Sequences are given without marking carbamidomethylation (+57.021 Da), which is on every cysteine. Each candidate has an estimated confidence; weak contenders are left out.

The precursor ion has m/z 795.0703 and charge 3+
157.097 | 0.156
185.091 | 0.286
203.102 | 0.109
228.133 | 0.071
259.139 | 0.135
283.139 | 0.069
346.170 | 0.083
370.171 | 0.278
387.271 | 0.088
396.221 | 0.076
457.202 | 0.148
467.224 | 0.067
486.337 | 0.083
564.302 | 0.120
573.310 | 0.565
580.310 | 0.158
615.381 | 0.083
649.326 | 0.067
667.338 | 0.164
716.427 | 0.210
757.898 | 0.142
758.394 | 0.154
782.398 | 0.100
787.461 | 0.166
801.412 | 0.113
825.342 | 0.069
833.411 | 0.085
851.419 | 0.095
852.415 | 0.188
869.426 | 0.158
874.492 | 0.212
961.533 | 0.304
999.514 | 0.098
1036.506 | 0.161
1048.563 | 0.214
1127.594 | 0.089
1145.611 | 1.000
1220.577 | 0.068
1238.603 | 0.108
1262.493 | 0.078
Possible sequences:
#1 TTPSPGGALSPSGQPSSSATEVVLR: 0.99
Mods: none | Monoisotopic mass: 2382.2027 Da | Precursor mass error: -5.7 ppm | Intensity explained: 75% | Backbone bonds with an ion: 12 of 24 | From protein: Bridging integrator 2 (BIN2, Q9UBW5) | Organism: Homo sapiens
Marked peaks:
157.097 | 0.156 n/a
185.091 | 0.286 b2-H2O+
203.102 | 0.109 b2+
228.133 | 0.071 n/a
259.139 | 0.135 n/a
283.139 | 0.069 int GQP
346.170 | 0.083 n/a
370.171 | 0.278 int PSGQ
387.271 | 0.088 y3+
396.221 | 0.076 int PGGAL
457.202 | 0.148 n/a
467.224 | 0.067 int PSGQP
486.337 | 0.083 y4+
564.302 | 0.120 y11-H2O++
573.310 | 0.565 y11++
580.310 | 0.158 n/a
615.381 | 0.083 y5+
649.326 | 0.067 n/a
667.338 | 0.164 n/a
716.427 | 0.210 y6+
757.898 | 0.142 y15++
758.394 | 0.154 y15++ 13C
782.398 | 0.100 b9+
787.461 | 0.166 y7+
801.412 | 0.113 y16++
825.342 | 0.069 n/a
833.411 | 0.085 n/a
851.419 | 0.095 b10-H2O+
852.415 | 0.188 n/a
869.426 | 0.158 b10+
874.492 | 0.212 y8+
961.533 | 0.304 y9+
999.514 | 0.098 n/a
1036.506 | 0.161 n/a
1048.563 | 0.214 y10+
1127.594 | 0.089 y11-H2O+
1145.611 | 1.000 y11+
1220.577 | 0.068 b14-H2O+
1238.603 | 0.108 b14+
1262.493 | 0.078 n/a

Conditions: Organism: Homo sapiens. Frag. method: HCD.